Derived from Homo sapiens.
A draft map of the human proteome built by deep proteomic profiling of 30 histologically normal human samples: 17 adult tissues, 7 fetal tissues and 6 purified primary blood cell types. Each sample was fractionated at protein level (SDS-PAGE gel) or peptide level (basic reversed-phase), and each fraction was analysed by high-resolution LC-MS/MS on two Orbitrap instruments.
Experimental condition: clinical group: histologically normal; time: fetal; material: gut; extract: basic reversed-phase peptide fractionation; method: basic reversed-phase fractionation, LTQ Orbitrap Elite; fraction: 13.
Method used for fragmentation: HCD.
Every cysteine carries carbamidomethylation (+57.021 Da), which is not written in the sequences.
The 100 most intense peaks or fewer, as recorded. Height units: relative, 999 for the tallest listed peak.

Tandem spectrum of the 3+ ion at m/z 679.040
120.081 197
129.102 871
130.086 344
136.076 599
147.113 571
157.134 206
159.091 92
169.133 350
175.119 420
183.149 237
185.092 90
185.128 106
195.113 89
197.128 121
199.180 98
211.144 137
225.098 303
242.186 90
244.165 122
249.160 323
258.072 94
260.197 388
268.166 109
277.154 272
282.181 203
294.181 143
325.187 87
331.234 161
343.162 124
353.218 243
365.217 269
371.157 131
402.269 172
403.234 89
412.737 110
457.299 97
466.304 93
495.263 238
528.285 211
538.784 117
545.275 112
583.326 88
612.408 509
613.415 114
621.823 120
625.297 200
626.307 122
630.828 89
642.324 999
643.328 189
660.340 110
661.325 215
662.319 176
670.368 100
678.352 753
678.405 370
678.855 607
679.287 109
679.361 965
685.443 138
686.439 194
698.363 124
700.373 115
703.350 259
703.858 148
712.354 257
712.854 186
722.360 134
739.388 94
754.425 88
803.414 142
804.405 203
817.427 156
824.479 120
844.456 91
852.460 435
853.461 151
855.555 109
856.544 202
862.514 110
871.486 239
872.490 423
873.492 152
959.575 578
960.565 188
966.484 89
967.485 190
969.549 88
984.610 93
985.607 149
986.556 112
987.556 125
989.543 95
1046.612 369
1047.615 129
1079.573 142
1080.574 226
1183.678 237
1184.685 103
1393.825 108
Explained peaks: y1 +K at 147.113; y2 +L at 260.197; y3 +A at 331.234; y4 +A at 402.269; y6 +PL at 612.408; y8 +SY at 862.514; y9 +P at 959.575; y14++ at 754.425; b2 +PP at 195.113; b3 +V at 294.181; b4 +A at 365.217; b5 +Y at 528.285; b6 +N at 642.324; b7 +P at 739.388; b8 +I at 852.460; b9++ +H at 495.263; b10++ +S at 538.784; b12++ +PS at 630.828; b13++ +Y at 712.354; b15++ +PL at 817.427; y1-H2O at 129.102; y1-NH3 at 130.086; y2-H2O at 242.186; y11-H2O++ at 583.326; b6-NH3 at 625.297; b7-NH3 at 722.360; b12-H2O++ at 621.823; b13-H2O++ at 703.350; int PVA at 268.166; int PLA at 282.181; int NPI at 325.187; int PLAA at 353.218; int PLAAL at 466.304; int PVAYN at 545.275; Y immonium at 136.076; y6 iso1 at 613.415; b6 iso1 at 643.328; b13-H2O++ iso1 at 703.858; b13++ iso1 at 712.854; b8 iso1 at 853.461
Sequences that fit:
  PPVAYNPIHSPSYPLAALK, 0.99
PTMs: none
Chemical formula: C97H147N23O25
Monoisotopic mass: 2034.0938 Da
Matched intensity: 46%
Protein match: Synaptopodin-2 (SYNPO2, Q9UMS6)
Location: 921-939
Protein's organism: Homo sapiens
Measured neutral mass: 2034.098 Da